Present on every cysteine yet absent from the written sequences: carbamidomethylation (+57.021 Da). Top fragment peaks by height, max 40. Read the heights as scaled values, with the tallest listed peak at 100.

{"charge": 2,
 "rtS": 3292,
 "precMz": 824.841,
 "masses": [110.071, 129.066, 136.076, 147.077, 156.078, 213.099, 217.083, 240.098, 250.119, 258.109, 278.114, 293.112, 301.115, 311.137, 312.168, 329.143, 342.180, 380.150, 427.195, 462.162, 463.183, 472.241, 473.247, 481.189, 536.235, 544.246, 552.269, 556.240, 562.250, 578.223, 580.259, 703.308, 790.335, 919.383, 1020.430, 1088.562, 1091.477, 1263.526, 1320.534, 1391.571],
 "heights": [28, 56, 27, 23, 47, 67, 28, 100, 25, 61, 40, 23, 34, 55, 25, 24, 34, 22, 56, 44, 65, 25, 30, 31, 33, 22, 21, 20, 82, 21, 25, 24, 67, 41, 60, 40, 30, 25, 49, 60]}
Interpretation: EQAGGDATESFEDVGH
ID confidence: 99%
Chemical formula: C67H97N19O30
Theoretical neutral mass: 1647.6649 Da
Explained intensity: 60%
Protein match: Cytochrome b5 (cyb5a, Q7T341)
Location: 55-70
Taxon: Danio rerio
Termini: one end was not made by the enzyme
Stretches of unproven order: E1-Q2, G5-D6
Peak annotations: 240.10 b2-H2O, 213.10 y2, 790.34 y7, 258.11 b2, 1391.57 y14, 1020.43 y9, 129.07 AG internal, 427.20 y4, 311.14 b3-H2O, 1320.53 y13, 156.08 y1, 919.38 y8, 301.12 AGGD internal, 1091.48 y10, 110.07 imm H, 217.08 ES internal, 1263.53 y12, 312.17 y3, 703.31 y6, 329.14 b3, 556.24 y5

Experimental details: The sample was obtained from Danio rerio. Proteolysis: trypsin. Run on Orbitrap Exploris 480, fragmented with HCD.